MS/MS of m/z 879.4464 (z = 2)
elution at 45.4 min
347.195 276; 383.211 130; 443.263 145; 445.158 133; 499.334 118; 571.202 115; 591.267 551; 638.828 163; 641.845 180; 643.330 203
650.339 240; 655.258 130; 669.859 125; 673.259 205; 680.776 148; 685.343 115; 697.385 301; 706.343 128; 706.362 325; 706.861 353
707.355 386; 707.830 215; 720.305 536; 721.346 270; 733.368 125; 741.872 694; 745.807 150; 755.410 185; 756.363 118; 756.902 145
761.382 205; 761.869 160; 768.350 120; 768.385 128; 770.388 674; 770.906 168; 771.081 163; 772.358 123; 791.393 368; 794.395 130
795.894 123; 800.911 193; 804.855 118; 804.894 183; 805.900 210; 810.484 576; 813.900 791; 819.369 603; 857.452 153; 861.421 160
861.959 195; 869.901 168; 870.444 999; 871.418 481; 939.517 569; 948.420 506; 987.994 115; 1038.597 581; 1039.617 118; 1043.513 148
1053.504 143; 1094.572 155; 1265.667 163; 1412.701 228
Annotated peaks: 347.195 y4, 591.267 y6, 720.305 y7, 819.369 y8, 948.420 y9, 794.395 y15²⁺, 810.484 b8, 939.517 b9, 1038.597 b10, 641.845 b12²⁺, 706.362 b13²⁺, 741.872 b14²⁺, 770.388 b15²⁺, 813.900 b16²⁺, 733.368 b14-NH3²⁺, 761.382 b15-H2O²⁺, 761.869 b15-NH3²⁺, 804.894 b16-H2O²⁺, 870.444 prec-H2O²⁺, 445.158 int EDEA, 706.861 b13²⁺ iso1
Plausible peptides:
1. VALGKNNLEVEDEAGSL 99%
Molecular formula: C74H124N20O29; Backbone bonds with an ion: 10 of 16; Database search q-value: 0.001; Measured neutral mass: 1756.878 Da; Termini: one end was not made by the enzyme; Residues whose order the peaks leave open: V1-A2, L3-L8

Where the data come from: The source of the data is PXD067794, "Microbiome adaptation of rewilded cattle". Sampled organism(s): Bos taurus. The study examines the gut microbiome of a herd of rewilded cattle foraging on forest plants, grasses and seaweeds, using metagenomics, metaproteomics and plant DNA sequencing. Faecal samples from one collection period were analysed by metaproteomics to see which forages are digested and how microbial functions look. Sample details: material: feces; setting: rewilded free-ranging herd, forest and coastal foraging; extract: microbial cell protein, in-gel tryptic digest. The digest was prepared with trypsin. Instrument for these spectra: timsTOF Pro.